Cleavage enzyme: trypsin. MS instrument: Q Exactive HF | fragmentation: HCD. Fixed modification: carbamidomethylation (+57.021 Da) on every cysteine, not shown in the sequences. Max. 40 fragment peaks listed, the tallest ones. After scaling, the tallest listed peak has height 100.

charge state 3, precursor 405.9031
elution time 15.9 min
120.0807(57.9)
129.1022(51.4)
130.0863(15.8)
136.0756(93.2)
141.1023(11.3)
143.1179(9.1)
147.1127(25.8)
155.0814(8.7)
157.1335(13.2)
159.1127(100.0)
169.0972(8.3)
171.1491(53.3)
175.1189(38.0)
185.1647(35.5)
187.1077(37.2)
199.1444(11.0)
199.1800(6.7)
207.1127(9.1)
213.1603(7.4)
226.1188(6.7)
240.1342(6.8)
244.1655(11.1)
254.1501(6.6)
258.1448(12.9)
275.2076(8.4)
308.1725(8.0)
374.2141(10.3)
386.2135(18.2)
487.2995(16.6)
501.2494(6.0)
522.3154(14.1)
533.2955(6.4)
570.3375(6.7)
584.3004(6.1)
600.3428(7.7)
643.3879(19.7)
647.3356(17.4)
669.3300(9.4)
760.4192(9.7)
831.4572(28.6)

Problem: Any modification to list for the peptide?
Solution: The answer is no.

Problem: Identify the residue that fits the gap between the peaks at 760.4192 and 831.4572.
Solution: The residue matching the gap of 71.0380 is alanine (A), residue mass 71.0371.

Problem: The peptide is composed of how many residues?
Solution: It has 11 residues.

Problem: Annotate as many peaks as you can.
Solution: 129.1022 -> y1-H2O; 130.0863 -> y1-NH3; 147.1127 -> y1; 171.1491 -> a2; 199.1444 -> b2; 258.1448 -> y4-H2O++; 275.2076 -> y2; 533.2955 -> y4; 647.3356 -> y5; 760.4192 -> y6; 831.4572 -> y7

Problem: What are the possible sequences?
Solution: {"VVSVAINEEKK": "near certain, 99%"}

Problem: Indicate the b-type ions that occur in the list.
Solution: b2.

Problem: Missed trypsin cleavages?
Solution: The count is 1, after K10.